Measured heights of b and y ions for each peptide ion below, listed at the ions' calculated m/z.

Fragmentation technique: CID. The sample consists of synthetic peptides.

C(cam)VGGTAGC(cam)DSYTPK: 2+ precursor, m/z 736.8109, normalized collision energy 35
244.1656 14 y(2)
260.1064 14 b(2)
317.1278 7 b(3)
345.2133 14 y(3)
374.1493 4 b(4)
464.1975 1 y(8)^2
475.1969 14 b(5)
499.7160 5 y(9)^2
508.2766 2 y(4)
546.2341 9 b(6)
550.2399 1 y(10)^2
578.7506 1 y(11)^2
595.3086 13 y(5)
603.2555 2 b(7)
607.2614 5 y(12)^2
656.7955 5 y(13)^2
710.3356 16 y(6)
763.2862 1 b(8)
870.3662 13 y(7)
878.3131 7 b(9)
927.3876 77 y(8)
965.3452 1 b(10)
998.4247 60 y(9)
1099.4724 15 y(10)
1128.4084 7 b(11)
1156.4939 18 y(11)
1213.5154 100 y(12)
1229.4562 22 b(12)
1312.5837 1 y(13)
1326.5089 1 b(13)

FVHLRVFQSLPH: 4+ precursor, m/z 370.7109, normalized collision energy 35
127.0684 1 y(2)^2
156.0768 24 y(1)
192.6051 3 b(3)^2
218.4676 2 b(5)^3
227.1264 14 y(4)^2
247.1441 21 b(2)
249.1472 1 b(4)^2
253.1295 100 y(2)
291.1557 17 y(5)^2
300.5132 10 b(7)^3
327.1977 31 b(5)^2
328.5189 19 y(8)^3
343.1994 82 b(8)^3
376.7319 2 b(6)^2
384.2030 8 b(3)
409.9048 6 b(10)^3
411.8999 10 y(10)^3
414.2242 1 y(7)^2
444.9227 10 y(11)^3
450.2661 34 b(7)^2
453.2456 56 y(4)
497.2871 2 b(4)
514.2954 32 b(8)^2
548.8167 85 y(9)^2
557.8115 80 b(9)^2
581.3042 1 y(5)
614.3535 1 b(10)^2
617.3462 1 y(10)^2
653.3882 1 b(5)
662.8799 1 b(11)^2
728.3726 1 y(6)
752.4566 1 b(6)
827.4410 1 y(7)
899.5250 1 b(7)

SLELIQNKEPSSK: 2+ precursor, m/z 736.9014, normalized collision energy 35
234.1448 5 y(2)
321.1768 7 y(3)
330.1660 22 b(3)
338.1872 1 y(6)^2
395.2087 1 y(7)^2
418.2296 95 y(4)
443.2500 37 b(4)
459.2380 3 y(8)^2
515.7800 6 y(9)^2
528.2902 7 b(9)^2
547.2722 20 y(5)
556.3341 14 b(5)
572.3220 31 y(10)^2
620.3326 2 b(11)^2
636.8433 33 y(11)^2
675.3672 13 y(6)
684.3926 9 b(6)
693.3854 17 y(12)^2
789.4101 33 y(7)
798.4356 5 b(7)
917.4687 52 y(8)
926.5306 8 b(8)
1030.5527 36 y(9)
1055.5731 100 b(9)
1143.6368 10 y(10)
1152.6259 2 b(10)
1239.6580 7 b(11)
1272.6794 6 y(11)
1326.6899 5 b(12)